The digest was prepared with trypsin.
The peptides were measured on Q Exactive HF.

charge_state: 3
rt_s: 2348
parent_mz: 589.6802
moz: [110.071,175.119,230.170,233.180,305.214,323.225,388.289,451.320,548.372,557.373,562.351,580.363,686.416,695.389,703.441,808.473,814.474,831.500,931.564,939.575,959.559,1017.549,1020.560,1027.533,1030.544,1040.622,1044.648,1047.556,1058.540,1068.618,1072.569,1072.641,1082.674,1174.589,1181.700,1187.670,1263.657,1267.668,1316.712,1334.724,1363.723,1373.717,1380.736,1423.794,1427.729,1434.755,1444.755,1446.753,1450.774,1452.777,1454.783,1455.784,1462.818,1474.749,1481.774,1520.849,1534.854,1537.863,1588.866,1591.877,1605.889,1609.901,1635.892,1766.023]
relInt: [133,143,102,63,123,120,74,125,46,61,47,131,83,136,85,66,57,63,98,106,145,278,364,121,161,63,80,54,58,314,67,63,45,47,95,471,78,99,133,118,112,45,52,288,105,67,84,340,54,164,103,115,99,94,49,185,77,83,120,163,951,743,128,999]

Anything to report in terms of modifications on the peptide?
Yes. The peptide carries the following: a TMTpro tag on the N-terminus and a TMTpro tag on K9.

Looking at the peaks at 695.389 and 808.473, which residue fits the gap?
The gap is 113.084, which matches leucine or isoleucine (L/I), residue mass 113.084.

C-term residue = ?
Lysine, i.e. K.

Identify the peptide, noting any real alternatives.
(tmtpro)-RLEQQLDEK(tmtpro)
Reliability: almost certain
Competing matches: none in contention

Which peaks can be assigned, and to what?
1187.670	b7
959.559	b5
695.389	y3
1316.712	b8
580.363	y2
451.320	y1
305.214	intact tag
931.564	a5
703.441	b3
686.416	b3-NH3
1044.648	a6
808.473	y4
831.500	b4
1072.641	b6
557.373	b2-NH3
814.474	b4-NH3
1047.556	y6-NH3
562.351	y2-H2O

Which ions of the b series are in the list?
b3, b4, b5, b6, b7 and b8.